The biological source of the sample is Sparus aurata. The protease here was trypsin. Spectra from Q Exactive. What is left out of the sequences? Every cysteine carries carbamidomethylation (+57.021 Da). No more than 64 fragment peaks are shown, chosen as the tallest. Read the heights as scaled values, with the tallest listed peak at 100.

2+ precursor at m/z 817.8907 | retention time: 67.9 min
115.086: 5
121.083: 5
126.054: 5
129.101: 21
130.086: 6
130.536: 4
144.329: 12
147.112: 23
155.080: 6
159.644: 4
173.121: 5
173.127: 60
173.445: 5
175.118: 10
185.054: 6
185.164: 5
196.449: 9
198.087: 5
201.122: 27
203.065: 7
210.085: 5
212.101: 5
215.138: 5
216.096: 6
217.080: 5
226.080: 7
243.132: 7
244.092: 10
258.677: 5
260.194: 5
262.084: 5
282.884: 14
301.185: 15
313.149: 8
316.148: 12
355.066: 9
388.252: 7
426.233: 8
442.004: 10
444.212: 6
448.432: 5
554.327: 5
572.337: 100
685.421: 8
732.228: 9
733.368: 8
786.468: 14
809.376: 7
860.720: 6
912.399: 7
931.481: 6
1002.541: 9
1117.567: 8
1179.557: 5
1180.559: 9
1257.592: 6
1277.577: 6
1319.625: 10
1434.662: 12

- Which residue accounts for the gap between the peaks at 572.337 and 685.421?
  A difference of 113.084 is observed; it matches leucine or isoleucine (L/I), residue mass 113.084.

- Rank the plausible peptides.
  SLDSDDSETIPSGALK, probability 99%

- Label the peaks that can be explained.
  m/z 129.101: y1-H2O+
m/z 130.086: y1-NH3+
m/z 147.112: y1+
m/z 173.127: a2+
m/z 185.054: int(DS-H2O)
m/z 198.087: int(SGA-H2O)
m/z 201.122: b2+
m/z 203.065: int(DS)
m/z 215.138: int(TI)
m/z 216.096: int(SGA)
m/z 217.080: int(SE)
m/z 260.194: y2+
m/z 313.149: int(PSGA)
m/z 316.148: b3+
m/z 388.252: y4+
m/z 426.233: int(PSGAL)
m/z 554.327: y6-H2O+
m/z 572.337: y6+
m/z 685.421: y7+
m/z 786.468: y8+
m/z 809.376: prec-NH3++
m/z 1002.541: y10+
m/z 1117.567: y11+
m/z 1319.625: y13+
m/z 1434.662: y14+

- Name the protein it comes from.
  WD repeat-containing protein 44 (WDR44, A0A671YKR7), residues 867 to 882.

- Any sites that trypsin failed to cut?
  None present.

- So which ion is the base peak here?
  m/z 572.337 is y6+: the last 6 residues (PSGALK), charge 1+.